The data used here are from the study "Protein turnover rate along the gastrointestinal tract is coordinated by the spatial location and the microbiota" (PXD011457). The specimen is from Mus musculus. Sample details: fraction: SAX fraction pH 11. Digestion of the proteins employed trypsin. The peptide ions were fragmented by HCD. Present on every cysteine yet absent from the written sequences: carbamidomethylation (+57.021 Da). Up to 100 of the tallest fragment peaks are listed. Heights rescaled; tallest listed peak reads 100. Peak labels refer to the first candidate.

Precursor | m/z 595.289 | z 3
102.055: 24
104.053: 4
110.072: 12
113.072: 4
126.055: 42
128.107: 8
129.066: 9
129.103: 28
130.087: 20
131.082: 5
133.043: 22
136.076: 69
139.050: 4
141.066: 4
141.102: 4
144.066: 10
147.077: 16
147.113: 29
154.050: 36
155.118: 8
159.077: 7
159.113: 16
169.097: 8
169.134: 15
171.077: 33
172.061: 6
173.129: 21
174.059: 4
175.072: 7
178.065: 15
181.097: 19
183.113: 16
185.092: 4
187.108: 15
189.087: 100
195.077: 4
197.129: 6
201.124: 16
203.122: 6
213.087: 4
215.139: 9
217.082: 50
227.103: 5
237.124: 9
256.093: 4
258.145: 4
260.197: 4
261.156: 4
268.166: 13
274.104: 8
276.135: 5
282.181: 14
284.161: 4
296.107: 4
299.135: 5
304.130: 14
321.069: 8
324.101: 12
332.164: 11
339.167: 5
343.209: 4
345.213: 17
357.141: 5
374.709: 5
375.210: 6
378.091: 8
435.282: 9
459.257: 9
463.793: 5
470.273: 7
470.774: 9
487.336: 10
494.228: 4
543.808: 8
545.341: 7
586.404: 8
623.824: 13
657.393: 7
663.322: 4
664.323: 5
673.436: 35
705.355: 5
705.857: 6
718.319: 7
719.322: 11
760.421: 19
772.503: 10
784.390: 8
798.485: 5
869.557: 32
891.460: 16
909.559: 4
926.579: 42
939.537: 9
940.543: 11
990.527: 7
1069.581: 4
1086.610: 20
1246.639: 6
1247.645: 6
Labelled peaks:
  147.11 y1+
  260.20 y2+
  487.34 y4+
  586.40 y5+
  673.44 y6+
  772.50 y7+
  869.56 y8+
  435.28 y8++
  926.58 y9+
  463.79 y9++
  1086.61 y10+
  543.81 y10++
  1246.64 y11+
  623.82 y11++
  705.36 y12++
  784.39 y14++
  217.08 b2+
  274.10 b3+
  129.10 y1-H2O+
  130.09 y1-NH3+
  909.56 y9-NH3+
  1069.58 y10-NH3+
  256.09 b3-H2O+
  357.14 b4-H2O+
  189.09 a2+
  284.16 PVS internal
  343.21 SVR internal
  378.09 CCG internal
  102.06 Imm-E
  133.04 Imm-C(cam)
  136.08 Imm-Y
  705.86 y12++ 13C
  1247.65 y11+ 13C
What it could be:
- SEGTYCCGPVSVRAIK: 0.99
Mods: only the fixed ones
Elemental formula: C74H122N22O25S2
Share of listed intensity explained: 47%
Bond coverage: 13 of 15
From protein: Protein-glutamine gamma-glutamyltransferase 2 (Tgm2, P21981)
Stretches of unproven order: S1-E2, R13-A14